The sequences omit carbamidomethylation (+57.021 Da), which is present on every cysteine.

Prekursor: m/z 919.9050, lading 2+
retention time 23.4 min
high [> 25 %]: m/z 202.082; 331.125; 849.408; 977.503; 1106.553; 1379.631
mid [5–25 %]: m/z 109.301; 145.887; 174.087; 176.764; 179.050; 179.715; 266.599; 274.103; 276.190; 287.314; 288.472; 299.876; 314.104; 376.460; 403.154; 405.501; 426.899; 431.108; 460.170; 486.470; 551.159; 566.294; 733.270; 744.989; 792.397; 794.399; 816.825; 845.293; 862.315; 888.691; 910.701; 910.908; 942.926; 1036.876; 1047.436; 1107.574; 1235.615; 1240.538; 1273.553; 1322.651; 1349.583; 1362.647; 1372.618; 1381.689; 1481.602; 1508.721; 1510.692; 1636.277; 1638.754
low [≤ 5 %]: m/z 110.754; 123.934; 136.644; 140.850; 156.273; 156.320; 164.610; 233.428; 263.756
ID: SNEEGSEEKGPEVREY (confidence 99%)
Error: -0.6 ppm
Intensity explained: 55%
Cleavages seen: 8 of 15
Species: Homo sapiens
Observed mass: 1837.795 Da
Residues whose order the peaks leave open: S1-N2, G5-E7, P11-E12, V13-Y16
Peak assignments:
a2	174.09
b2	202.08
int(EGS)	274.10
b3-NH3	314.10
b3	331.13
b4	460.17
y4	566.29
b7	733.27
y6	792.40
b8-NH3	845.29
y7	849.41
b8	862.32
prec-H2O^2	910.91
y8	977.50
b10	1047.44
y9	1106.55
y12	1379.63
b14-H2O	1510.69

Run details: The biological material was derived from Homo sapiens. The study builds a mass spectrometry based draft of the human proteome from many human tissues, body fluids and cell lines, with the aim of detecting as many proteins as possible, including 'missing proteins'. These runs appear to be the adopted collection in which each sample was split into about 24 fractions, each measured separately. Spectra were acquired by HCD fragmentation.